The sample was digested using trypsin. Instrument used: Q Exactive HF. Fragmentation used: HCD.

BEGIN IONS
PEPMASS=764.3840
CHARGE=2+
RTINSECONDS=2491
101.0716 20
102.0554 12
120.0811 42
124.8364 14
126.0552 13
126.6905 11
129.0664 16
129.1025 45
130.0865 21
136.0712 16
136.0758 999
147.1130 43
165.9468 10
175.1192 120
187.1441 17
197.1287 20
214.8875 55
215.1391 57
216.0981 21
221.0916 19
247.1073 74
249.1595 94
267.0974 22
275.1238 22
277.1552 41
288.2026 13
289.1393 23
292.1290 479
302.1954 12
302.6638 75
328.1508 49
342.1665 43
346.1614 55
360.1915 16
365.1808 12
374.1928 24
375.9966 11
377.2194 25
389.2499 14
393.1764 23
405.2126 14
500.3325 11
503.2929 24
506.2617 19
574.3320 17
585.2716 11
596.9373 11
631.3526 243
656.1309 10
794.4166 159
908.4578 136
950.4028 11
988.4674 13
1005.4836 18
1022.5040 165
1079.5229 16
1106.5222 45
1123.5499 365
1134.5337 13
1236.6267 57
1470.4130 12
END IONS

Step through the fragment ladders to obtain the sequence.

The precursor m/z of 764.3840 at charge 2+ translates to a neutral mass of 1526.753 Da.

y series, reading in from the C-terminus, initial value water plus a proton (19.018):
y1 175.1192: +156.1014 = R
y2 288.2026: +113.0834 = L/I
y3 389.2499: +101.0473 = T
y4 503.2929: +114.0430 = N
y5 574.3320: +71.0391 = A
y6 631.3526: +57.0206 = G
y7 794.4166: +163.0640 = Y
y8 908.4578: +114.0412 = N
y9 1022.5040: +114.0462 = N
y10 1123.5499: +101.0459 = T
y11 1236.6267: +113.0768 = L/I
The last y ion falls 291.13 short of MH+, which corresponds to a gap consistent with Q + Y

For the b series, read from the N-terminus and start from a proton (1.007):
b(n) 129.0664: +128.0591 = a gap consistent with Q, or A + G
b(n) 292.1290: +163.0626 = Y
b(n) 405.2126: +113.0836 = L/I
b(n) 506.2617: +101.0491 = T

Reading, N- to C-terminus: [128.0591 Da]YLTNNYGANTLR (unresolved stretches are given as masses). L is written for L/I.

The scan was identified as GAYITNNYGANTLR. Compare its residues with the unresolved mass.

- GA: calculated 128.059, observed 128.0591
The whole peptide comes to 1526.748 Da, against 1526.753 measured.

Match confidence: 0.99
Annotation:
101.0716	a2
129.0664	b2
136.0758	immonium Y
175.1192	y1
187.1441	int. IT-CO
197.1287	int. IT-H2O
215.1391	int. IT
216.0981	int. TN
221.0916	int. YG
249.1595	int. YI-CO
277.1552	int. YI
288.2026	y2
292.1290	b3
377.2194	a4
389.2499	y3
405.2126	b4
503.2929	y4
506.2617	b5
574.3320	y5
631.3526	y6
794.4166	y7
908.4578	y8
1005.4836	y9-NH3
1022.5040	y9
1106.5222	y10-NH3
1123.5499	y10
1236.6267	y11